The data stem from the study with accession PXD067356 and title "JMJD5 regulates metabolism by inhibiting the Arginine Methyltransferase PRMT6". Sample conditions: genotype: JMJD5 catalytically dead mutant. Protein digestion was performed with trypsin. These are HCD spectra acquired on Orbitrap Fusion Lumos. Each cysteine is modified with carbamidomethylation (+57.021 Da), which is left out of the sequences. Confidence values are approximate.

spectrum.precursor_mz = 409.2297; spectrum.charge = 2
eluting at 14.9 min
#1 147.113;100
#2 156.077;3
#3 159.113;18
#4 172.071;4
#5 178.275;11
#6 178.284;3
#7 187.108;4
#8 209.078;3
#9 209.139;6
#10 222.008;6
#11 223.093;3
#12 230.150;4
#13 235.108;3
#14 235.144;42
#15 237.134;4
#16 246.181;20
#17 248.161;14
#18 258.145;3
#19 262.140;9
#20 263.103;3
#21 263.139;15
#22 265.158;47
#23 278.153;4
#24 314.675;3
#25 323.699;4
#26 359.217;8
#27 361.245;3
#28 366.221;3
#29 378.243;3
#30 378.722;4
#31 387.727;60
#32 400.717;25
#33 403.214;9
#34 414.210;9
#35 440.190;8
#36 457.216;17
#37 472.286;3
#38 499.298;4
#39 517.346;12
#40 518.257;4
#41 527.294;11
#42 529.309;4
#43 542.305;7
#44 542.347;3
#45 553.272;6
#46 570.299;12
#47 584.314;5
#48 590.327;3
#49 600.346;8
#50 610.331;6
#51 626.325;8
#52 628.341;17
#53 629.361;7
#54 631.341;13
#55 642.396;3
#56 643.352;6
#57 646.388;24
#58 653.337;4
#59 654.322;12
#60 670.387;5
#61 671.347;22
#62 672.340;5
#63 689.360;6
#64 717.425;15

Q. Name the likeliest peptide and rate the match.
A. [Carbamyl]-GAERLTK - fairly confident

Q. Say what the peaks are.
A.
y1: 147.11
b2: 172.07
y2-H2O: 230.15
y2: 248.16
y5(2+): 323.70
y6(2+): 359.22
y3: 361.25
p-NH3(2+): 400.72
b4-NH3: 440.19
b4: 457.22
y4: 517.35
a5: 542.31
b5-NH3: 553.27
b5: 570.30
y5-NH3: 629.36
a6: 643.35
y5: 646.39
b6-H2O: 653.34
b6-NH3: 654.32
b6: 671.35
y6: 717.43

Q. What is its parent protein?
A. Mediator of RNA polymerase II transcription subunit 17 (MED17, Q9NVC6, Homo sapiens), residues 163 to 169 (other genes whose proteins hold it: 1).